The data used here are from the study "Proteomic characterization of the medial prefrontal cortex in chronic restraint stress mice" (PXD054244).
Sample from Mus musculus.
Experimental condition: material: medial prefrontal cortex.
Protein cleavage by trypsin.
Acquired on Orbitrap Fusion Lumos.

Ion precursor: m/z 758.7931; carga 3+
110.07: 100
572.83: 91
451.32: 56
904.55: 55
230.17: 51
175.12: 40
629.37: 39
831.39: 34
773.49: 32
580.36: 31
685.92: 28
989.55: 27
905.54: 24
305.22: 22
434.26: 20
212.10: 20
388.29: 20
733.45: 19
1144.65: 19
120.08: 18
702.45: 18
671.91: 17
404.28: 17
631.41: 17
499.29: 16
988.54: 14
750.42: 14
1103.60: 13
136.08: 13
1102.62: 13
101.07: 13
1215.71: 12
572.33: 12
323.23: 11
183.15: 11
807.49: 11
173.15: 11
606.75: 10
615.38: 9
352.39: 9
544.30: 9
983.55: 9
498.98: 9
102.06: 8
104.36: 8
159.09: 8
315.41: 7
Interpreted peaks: 451.32 is y1+ +K[TMTpro], 580.36 is y2+ +E, 807.49 is y4+ +NI, 904.55 is y5+ +P, 434.26 is b1+ +[TMTpro]-E, 1144.65 is b4+ +YK[TMTpro]D, 572.83 is b4++, 629.37 is b5++ +I, 685.92 is b6++ +I, 102.06 is Imm-E, 136.08 is Imm-Y, 305.22 is whole tag
Candidates:
- [TMTpro]-EYK[TMTpro]DIIPNIEK[TMTpro] - firm, 99%
Calculated mass: 2273.3453 Da; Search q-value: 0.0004; Protein match: Small ribosomal subunit protein uS15m (Mrps15, Q9DC71); Residues: 75-85; Organism: Mus musculus; Neutral mass: 2273.357 Da